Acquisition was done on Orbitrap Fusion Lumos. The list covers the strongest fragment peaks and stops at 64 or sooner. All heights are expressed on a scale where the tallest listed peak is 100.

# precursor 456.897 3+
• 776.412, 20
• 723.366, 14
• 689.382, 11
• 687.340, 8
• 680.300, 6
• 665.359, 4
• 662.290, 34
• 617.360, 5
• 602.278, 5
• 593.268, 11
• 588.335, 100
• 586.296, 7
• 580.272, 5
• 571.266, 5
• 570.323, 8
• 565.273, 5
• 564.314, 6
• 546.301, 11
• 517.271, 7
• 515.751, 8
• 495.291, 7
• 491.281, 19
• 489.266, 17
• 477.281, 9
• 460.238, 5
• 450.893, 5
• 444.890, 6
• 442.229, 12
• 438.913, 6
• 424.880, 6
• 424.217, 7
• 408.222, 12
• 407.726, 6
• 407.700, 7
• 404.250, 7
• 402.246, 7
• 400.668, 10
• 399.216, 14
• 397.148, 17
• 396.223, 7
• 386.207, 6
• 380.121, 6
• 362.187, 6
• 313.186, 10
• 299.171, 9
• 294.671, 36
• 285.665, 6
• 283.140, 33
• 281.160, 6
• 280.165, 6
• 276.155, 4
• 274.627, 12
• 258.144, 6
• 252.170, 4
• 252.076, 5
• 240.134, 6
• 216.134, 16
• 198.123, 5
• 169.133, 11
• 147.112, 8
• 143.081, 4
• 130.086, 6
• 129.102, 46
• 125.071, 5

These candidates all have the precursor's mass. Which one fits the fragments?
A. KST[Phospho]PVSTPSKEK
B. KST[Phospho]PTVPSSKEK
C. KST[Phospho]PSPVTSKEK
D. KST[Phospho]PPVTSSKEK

Answer: A (KST[Phospho]PVSTPSKEK).

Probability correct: 0.90
Other possibilities: KS[Phospho]TPVSTPSKEK (0.10)
Assigned peaks, assuming the first:
y1-18 129.102
y1-17 130.086
y1 147.112
b2-18 198.123
b2 216.134
y2-18 258.144
y2 276.155
y5-18^2 285.665
y5^2 294.671
b3-98 299.171
int(PSK) 313.186
b3-17 380.121
b4-98 396.223
b3 397.148
y3 404.250
int(PSKE) 442.229
precursor-18^3 450.893
y4 491.281
b5-98 495.291
a5 565.273
y5-18 570.323
y5 588.335
b5 593.268
b6-18 662.290
b6 680.300
y6 689.382
y7 776.412